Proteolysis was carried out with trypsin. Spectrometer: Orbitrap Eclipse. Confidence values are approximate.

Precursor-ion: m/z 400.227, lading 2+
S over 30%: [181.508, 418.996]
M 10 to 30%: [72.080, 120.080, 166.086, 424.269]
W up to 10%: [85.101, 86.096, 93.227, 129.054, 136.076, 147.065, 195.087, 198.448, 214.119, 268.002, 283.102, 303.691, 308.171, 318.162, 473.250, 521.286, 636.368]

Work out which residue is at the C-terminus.
Residue: phenylalanine (F).

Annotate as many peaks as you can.
mz,ion
72.080,immonium V
86.096,immonium L/I
120.080,immonium F
166.086,y1
214.119,b2
308.171,internal IHG
473.250,y4
521.286,b5

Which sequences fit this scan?
VNIHGIF
Match probability: 95%
Not ruled out: none in contention